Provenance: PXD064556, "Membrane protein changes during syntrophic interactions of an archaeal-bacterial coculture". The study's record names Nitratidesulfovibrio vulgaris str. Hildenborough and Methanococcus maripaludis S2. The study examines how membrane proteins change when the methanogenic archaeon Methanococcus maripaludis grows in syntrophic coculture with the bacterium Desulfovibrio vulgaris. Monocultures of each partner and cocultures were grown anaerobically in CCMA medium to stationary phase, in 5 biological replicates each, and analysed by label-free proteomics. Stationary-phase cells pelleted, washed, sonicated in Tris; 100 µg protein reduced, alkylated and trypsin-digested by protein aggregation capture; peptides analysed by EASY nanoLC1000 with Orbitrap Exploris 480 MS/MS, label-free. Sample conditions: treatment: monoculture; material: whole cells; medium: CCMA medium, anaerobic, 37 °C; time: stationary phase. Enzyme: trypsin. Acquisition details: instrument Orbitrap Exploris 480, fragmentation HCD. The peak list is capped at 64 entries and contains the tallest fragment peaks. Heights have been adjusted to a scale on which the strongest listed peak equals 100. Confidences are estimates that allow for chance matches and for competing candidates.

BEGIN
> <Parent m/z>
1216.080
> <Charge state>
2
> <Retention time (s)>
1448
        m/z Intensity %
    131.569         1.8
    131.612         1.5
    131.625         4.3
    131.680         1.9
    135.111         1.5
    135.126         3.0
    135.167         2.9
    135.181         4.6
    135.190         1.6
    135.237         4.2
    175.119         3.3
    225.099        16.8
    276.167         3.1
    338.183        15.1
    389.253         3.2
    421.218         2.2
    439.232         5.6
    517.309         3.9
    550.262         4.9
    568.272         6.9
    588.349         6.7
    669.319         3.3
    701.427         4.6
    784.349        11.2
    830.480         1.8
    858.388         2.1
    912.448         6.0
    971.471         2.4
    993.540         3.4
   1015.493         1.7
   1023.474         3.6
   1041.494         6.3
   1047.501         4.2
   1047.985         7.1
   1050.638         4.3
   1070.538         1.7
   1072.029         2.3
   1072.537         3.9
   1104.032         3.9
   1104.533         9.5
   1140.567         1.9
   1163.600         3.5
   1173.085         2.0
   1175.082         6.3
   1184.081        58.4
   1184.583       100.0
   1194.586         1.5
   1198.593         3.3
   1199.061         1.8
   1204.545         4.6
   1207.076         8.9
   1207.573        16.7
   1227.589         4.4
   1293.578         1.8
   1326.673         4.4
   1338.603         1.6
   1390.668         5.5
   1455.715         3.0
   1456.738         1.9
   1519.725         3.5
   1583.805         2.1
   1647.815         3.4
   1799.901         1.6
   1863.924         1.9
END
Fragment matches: y1 = 175.119 | b2 = 225.099 | y2 = 276.167 | b3 = 338.183 | y3 = 389.253 | b4-H2O = 421.218 | b4 = 439.232 | y4 = 517.309 | b5-H2O = 550.262 | b5 = 568.272 | y5 = 588.349 | b6 = 669.319 | y6 = 701.427 | b7 = 784.349 | y7 = 830.480 | b8 = 912.448 | y8 = 993.540 | y17-CH4SO^2+ = 1015.493 | b9-H2O = 1023.474 | b9 = 1041.494 | y17^2+ = 1047.501 | y18-CH4SO^2+ = 1072.029 | y18-CH4SO^2+ iso1 = 1072.537 | y18^2+ = 1104.032 | y18^2+ iso1 = 1104.533 | y9 = 1140.567 | y10-CH4SO = 1163.600 | precursor-CH4SO^2+ = 1184.081 | precursor-CH4SO^2+ iso1 = 1184.583 | b10 = 1204.545 | precursor-H2O^2+ = 1207.076 | precursor-NH3^2+ = 1207.573 | y10 = 1227.589 | y11-CH4SO = 1326.673 | y11 = 1390.668 | y12-CH4SO = 1455.715 | y12 = 1519.725 | y13-CH4SO = 1583.805 | y13 = 1647.815
Likeliest peptide: SHITETDKEYSM[Oxidation]YEIAQITR [almost certain]
PTMs: oxidation on M12 | Bonds covered: 18 of 19 | Source protein: Tungsten containing formylmethanofuran dehydrogenase, subunit A (fwdA, Q6LXU8) | Residues: 423-442 | Precursor neutral mass: 2430.145 Da